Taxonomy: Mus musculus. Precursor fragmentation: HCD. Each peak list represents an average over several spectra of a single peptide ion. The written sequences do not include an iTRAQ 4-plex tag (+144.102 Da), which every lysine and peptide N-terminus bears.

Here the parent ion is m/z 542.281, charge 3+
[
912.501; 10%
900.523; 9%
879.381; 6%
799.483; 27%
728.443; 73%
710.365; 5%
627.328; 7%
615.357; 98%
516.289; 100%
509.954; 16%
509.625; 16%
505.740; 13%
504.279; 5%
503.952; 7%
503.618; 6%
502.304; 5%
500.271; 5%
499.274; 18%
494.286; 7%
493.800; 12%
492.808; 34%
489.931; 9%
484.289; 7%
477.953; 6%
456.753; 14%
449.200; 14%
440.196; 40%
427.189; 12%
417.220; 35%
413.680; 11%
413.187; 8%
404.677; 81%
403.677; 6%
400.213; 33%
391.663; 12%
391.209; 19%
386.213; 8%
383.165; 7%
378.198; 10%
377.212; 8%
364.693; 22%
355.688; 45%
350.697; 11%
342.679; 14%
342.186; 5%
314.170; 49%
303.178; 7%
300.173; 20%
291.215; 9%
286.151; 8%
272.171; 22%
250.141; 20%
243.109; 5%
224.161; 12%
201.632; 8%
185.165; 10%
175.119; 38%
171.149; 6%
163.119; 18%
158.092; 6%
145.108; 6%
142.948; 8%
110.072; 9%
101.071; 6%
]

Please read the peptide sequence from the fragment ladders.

The precursor sits at m/z 542.281 with charge 3+, so the neutral mass is 1623.821 Da.

y ions in order from the C-terminus, measured from water plus a proton (19.018):
y1 175.119: +156.101 = R
y2 303.178: +128.059 = Q
y3 417.220: +114.042 = N
y4 516.289: +99.069 = V
y5 615.357: +99.068 = V
y6 728.443: +113.086 = L/I
y7 799.483: +71.040 = A
y8 900.523: +101.040 = T
Step from the final y ion to the whole peptide (MH+): 724.31 = an unassigned stretch

Partial sequence: [gap 724.31]TALVVNQR. Mass does not tell L from I, so L stands for either.

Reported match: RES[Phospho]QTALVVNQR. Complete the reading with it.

[iTRAQ4plex]-RES[Phospho]Q weighs 724.303, for the gap of 724.31.
Its calculated mass is 1623.822 Da, and the precursor gives 1623.821.

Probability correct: 0.99
Fragment matches:
175.119,y1
303.178,y2
417.220,y3
516.289,y4
615.357,y5
728.443,y6
799.483,y7
900.523,y8
413.680,b5 2+
449.200,b6 2+
505.740,b7 2+
158.092,y1-NH3
286.151,y2-NH3
499.274,b3-H3PO4
250.141,b3-H3PO4 2+
627.328,b4-H3PO4
314.170,b4-H3PO4 2+
364.693,b5-H3PO4 2+
404.677,b5-H2O 2+
879.381,b6-H2O
400.213,b6-H3PO4 2+
440.196,b6-H2O 2+
912.501,b7-H3PO4
456.753,b7-H3PO4 2+
509.625,precursor-H3PO4 3+
243.109,int(NQ)
101.071,Q immonium
145.108,whole tag
500.271,b3-H3PO4 M+1
509.954,precursor-H3PO4 3+ M+1